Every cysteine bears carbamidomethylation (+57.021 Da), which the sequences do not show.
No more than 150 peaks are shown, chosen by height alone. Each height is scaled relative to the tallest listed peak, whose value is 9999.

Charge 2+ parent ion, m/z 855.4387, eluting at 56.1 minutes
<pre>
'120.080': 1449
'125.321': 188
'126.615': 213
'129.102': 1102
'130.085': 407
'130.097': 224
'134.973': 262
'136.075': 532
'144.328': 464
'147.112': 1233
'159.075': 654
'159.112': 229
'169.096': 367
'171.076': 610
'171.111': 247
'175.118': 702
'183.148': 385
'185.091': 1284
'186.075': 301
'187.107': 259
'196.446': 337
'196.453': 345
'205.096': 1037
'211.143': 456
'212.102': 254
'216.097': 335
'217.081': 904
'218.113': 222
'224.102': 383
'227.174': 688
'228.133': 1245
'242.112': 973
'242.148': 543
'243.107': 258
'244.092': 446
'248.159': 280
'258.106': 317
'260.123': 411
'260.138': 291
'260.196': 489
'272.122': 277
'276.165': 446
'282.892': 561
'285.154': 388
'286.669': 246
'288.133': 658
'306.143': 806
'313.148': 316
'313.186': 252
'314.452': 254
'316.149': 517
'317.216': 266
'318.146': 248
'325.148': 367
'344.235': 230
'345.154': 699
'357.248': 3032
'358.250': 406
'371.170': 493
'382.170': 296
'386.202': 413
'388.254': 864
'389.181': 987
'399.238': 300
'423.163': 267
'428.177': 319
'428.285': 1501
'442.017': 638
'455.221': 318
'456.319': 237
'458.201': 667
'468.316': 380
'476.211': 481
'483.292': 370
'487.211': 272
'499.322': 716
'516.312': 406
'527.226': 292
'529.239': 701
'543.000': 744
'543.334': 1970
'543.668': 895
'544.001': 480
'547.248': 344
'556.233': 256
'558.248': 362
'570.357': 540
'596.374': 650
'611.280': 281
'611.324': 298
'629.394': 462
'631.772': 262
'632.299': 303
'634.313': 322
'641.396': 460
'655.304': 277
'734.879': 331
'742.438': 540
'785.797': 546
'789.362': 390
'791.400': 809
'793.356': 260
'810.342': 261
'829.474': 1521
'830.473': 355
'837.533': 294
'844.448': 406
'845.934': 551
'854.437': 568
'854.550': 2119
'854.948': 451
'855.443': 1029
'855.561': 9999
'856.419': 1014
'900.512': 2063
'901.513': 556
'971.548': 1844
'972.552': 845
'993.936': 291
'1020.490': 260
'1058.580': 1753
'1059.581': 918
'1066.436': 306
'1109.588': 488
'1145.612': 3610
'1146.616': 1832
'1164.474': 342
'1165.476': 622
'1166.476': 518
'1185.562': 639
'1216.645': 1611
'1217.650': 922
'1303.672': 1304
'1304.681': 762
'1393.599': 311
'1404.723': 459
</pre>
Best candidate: FGTTSASSAASTAAAAPIK (firm, 99%)
Modified residues: none | Mass error: -0.2 ppm | Explained intensity: 42% | Backbone bonds with an ion: 17 of 18 | Protein match: Elongin A (ELOA, A0A671YVN9) | Location: 604-622 | Species: Sparus aurata | Precursor neutral mass: 1708.863 Da | Residues the ladder does not order: F1-G2
Fragment assignments: 120.080: F immonium; 129.102: y1-H2O; 130.085: y1-NH3; 147.112: y1; 159.075: GT internal; 169.096: AP internal; 183.148: PI-CO internal; 205.096: b2; 211.143: PI internal; 242.112: GTT-H2O internal; 260.123: GTT internal; 260.196: y2; 285.154: AAAA internal; 288.133: b3-H2O; 306.143: b3; 357.248: y3; 358.250: y3 iso1; 389.181: b4-H2O; 428.285: y4; 476.211: b5-H2O; 499.322: y5; 547.248: b6-H2O; 570.357: y6; 641.396: y7; 742.438: y8; 829.474: y9; 830.473: y9 iso1; 900.512: y10; 901.513: y10 iso1; 971.548: y11; 972.552: y11 iso1; 1058.580: y12; 1059.581: y12 iso1; 1145.612: y13; 1146.616: y13 iso1; 1216.645: y14; 1217.650: y14 iso1; 1303.672: y15; 1304.681: y15 iso1; 1404.723: y16

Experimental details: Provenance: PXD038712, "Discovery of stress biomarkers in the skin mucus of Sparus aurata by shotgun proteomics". Sample: Sparus aurata. The digesting enzyme was trypsin. The data come from Q Exactive.